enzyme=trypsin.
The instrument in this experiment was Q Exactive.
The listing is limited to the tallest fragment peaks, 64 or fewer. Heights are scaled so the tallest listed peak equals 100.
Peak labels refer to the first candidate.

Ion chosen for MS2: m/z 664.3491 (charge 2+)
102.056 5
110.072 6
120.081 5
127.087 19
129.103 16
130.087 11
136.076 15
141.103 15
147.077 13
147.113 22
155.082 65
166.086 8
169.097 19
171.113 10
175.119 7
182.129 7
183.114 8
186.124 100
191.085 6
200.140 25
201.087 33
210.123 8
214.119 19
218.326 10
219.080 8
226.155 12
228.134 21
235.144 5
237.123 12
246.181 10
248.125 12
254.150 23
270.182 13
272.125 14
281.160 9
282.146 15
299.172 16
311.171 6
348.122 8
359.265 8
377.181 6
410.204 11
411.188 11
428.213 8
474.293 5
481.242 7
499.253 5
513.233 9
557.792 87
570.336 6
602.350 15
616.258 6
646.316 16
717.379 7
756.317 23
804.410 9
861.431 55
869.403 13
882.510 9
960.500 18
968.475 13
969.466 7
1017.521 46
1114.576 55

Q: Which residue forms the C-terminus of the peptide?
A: K = lysine.

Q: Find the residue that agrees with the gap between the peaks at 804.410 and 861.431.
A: With a residue mass of 57.021, glycine (G) matches the gap of 57.021.

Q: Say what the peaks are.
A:
- y(1) +K, 147.11
- y(2) +V, 246.18
- y(3) +L, 359.27
- y(4) +D, 474.29
- y(5) +Q, 602.35
- y(6) +D, 717.38
- y(7) +S, 804.41
- y(8) +G, 861.43
- y(9) +V, 960.50
- y(10) +G, 1017.52
- y(11) +P, 1114.58
- y(11)(2+), 557.79
- b(2) +NV, 214.12
- b(3) +P, 311.17
- y(1)-18, 129.10
- y(1)-17, 130.09
- a(2), 186.12
- PG-28 internal, 127.09
- PG internal, 155.08
- VPG internal, 254.15
- PGVGSD internal, 513.23

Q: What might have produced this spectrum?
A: NVPGVGSDQDLVK
P(correct): 99%

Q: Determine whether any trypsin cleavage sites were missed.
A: Zero.

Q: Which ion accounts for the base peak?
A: Assignment for m/z 186.124: a(2), i.e. the first 2 residues (NV), charge 1+, minus CO.

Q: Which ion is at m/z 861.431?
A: m/z 861.431 is labelled y(8), which refers to the last 8 residues (GSDQDLVK), charge 1+.

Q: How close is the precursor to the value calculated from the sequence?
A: Calculation gives m/z 664.3462, hence an error of +4.3 ppm.